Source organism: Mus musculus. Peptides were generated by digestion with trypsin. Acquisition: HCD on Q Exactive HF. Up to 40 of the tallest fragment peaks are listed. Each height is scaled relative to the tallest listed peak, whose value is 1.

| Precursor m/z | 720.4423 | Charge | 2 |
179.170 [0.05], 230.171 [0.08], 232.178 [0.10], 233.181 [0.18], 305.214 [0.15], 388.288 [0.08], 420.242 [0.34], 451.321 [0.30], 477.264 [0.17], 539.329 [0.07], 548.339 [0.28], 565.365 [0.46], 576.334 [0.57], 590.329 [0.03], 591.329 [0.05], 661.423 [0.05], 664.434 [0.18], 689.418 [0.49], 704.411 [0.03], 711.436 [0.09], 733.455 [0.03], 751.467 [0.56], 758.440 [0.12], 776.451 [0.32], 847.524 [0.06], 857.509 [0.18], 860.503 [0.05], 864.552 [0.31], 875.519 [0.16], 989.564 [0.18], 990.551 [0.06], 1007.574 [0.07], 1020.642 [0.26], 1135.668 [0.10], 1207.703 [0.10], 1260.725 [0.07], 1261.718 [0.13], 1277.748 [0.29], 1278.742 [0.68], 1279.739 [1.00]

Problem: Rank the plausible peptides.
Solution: (tmtpro)-DGVISVNK(tmtpro) (99%)

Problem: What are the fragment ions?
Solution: y(1) 451.321, y(2) 565.365, y(3) 664.434, y(4) 751.467, y(5) 864.552, y(7) 1020.642, b(1) 420.242, b(2) 477.264, b(3) 576.334, b(4) 689.418, b(5) 776.451, b(6) 875.519, b(7) 989.564, y(4)-18 733.455, y(5)-17 847.524, b(5)-18 758.440, b(6)-18 857.509, a(3) 548.339, a(4) 661.423, precursor-18^2+ 711.436, whole tag 305.214